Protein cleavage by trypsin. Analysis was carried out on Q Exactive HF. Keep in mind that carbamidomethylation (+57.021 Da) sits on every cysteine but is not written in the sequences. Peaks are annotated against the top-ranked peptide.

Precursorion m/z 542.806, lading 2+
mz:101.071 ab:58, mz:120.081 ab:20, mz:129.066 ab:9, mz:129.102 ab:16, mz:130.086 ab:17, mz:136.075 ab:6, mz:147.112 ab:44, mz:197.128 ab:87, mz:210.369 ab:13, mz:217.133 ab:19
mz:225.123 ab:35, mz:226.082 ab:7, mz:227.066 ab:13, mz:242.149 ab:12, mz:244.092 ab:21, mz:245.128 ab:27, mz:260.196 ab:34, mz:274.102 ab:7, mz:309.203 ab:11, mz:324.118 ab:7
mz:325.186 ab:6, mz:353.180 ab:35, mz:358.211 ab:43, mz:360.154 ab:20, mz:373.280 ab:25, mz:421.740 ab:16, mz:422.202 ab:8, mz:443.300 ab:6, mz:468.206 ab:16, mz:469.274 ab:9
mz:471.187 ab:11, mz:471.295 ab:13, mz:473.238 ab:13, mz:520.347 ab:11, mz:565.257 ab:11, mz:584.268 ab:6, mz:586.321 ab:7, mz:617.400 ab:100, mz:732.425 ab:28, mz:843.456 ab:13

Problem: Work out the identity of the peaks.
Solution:
- Imm-Q, 101.07
- Imm-F, 120.08
- y1-H2O, 129.10
- y1-NH3, 130.09
- y1, 147.11
- a2, 197.13
- int(PF-CO), 217.13
- b2, 225.12
- int(LQ), 242.15
- int(QD), 244.09
- int(PF), 245.13
- y2, 260.20
- y5++, 309.20
- a3, 325.19
- b3, 353.18
- int(PFL), 358.21
- int(DPF), 360.15
- y3, 373.28
- y7-H2O++, 421.74
- b4, 468.21
- int(PFLL), 471.30
- int(DPFL), 473.24
- y4, 520.35
- b5, 565.26
- y5, 617.40
- y6, 732.43
- y7-NH3, 843.46

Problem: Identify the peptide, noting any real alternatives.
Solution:
* (pyro)-QLQDPFLLK - confident, 99%

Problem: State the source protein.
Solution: Guanine nucleotide-binding protein subunit gamma (LOC116308490, A0A6P8JEE8, Actinia tenebrosa), residues 47 to 55.

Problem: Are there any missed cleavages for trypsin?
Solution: No missed sites.

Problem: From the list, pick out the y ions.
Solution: y1, y2, y3, y4, y5 and y6.